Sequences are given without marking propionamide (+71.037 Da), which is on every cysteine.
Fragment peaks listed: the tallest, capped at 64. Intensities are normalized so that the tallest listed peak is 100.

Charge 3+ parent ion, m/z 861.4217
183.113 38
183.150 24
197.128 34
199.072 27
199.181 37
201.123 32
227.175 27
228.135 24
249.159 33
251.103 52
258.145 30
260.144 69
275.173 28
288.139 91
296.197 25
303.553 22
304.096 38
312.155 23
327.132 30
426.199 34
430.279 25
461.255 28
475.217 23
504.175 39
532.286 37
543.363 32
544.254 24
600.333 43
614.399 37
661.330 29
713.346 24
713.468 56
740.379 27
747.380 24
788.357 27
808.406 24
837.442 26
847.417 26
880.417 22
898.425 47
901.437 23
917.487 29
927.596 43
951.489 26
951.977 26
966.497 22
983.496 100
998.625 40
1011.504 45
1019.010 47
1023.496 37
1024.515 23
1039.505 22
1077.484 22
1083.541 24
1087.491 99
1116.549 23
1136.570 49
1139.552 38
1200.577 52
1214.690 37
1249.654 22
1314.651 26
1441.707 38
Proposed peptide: ICEEAPDNVVQLLGELM[+15.9949]NQSHR (0.90)
PTMs: oxidation on M17 | Monoisotopic mass: 2581.2265 Da | Precursor error: +6.5 ppm | Explained intensity: 35% | Backbone bonds with an ion: 9 of 21 | Protein: N-acetylgalactosamine kinase (GALK2, A0AAA9SZH8) | Location: 381-402
Peaks accounted for:
260.144	a_2
288.139	b_2
312.155	y_5-18^2
327.132	internal PDN
426.199	internal PDNV
504.175	internal CEEA
544.254	y_9^2
788.357	y_6
901.437	y_7
983.496	y_17^2
1019.010	y_18^2
1023.496	y_9-64
1083.541	y_19^2
1087.491	y_9
1139.552	y_20-17^2
1200.577	y_10
1441.707	y_12

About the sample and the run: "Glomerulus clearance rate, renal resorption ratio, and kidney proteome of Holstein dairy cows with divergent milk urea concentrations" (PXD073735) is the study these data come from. The biological material was derived from Bos taurus. Sample conditions: strain: German Holstein; material: kidney cortex and medulla; medium: total mixed ration, 15% crude protein. Proteolysis: trypsin. Mass spectrometer: Q Exactive HF.